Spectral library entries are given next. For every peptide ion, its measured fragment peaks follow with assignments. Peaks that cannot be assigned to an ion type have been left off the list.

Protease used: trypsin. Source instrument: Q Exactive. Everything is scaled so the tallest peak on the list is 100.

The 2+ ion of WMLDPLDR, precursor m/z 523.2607
158.093 6 y1-NH3+
159.092 48 W immonium
175.119 45 y1+
242.129 11 y4-NH3++
290.132 20 a2+
318.126 6 b2+
483.257 5 y4-NH3+
500.283 100 y4+
615.312 8 y5+
728.394 20 y6+
859.439 15 y7+
Confidence: 0.99

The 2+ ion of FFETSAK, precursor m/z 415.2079
120.081 100 F immonium
129.102 9 y1-H2O+
130.087 4 y1-NH3+
147.113 8 y1+
200.140 1 y2-H2O+
218.150 8 y2+
249.124 1 internal FE-CO
267.149 13 a2+
277.118 2 internal FE
295.144 1 b2+
305.182 6 y3+
406.229 7 y4+
517.263 4 y5-H2O+
535.272 8 y5+
682.340 7 y6+
Confidence: 0.99